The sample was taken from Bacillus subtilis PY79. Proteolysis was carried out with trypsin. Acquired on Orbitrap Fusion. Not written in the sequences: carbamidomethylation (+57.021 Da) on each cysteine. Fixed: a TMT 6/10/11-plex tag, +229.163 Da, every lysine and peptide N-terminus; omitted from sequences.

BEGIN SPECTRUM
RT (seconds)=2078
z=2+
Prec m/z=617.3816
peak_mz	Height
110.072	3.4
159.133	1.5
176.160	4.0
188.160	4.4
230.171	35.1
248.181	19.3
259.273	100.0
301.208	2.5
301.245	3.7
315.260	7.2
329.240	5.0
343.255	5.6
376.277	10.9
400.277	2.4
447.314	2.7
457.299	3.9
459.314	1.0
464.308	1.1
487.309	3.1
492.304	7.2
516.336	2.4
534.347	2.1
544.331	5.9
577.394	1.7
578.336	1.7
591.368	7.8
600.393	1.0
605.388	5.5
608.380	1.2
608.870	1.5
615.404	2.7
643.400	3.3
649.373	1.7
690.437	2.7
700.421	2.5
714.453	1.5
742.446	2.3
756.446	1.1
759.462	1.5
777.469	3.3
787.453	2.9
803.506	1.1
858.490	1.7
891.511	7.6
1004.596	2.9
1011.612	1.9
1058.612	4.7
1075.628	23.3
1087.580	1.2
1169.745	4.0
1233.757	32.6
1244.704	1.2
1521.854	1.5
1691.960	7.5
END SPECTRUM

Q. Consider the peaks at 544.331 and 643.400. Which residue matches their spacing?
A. The gap amounts to 99.069; the matching residue is valine (V) at residue mass 99.068.

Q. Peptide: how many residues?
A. The peptide has 8 residues.

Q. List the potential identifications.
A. {"INSVGSAK": 0.99}

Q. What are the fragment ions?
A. 230.171 (tag ion); 315.260 (a1); 343.255 (b1); 376.277 (y1); 447.314 (y2); 457.299 (b2); 516.336 (a3); 534.347 (y3); 544.331 (b3); 591.368 (y4); 608.380 (p-H2O++); 608.870 (p-NH3++); 615.404 (a4); 643.400 (b4); 690.437 (y5); 700.421 (b5); 759.462 (y6-H2O); 777.469 (y6); 787.453 (b6); 858.490 (b7); 891.511 (y7); 1233.757 (p)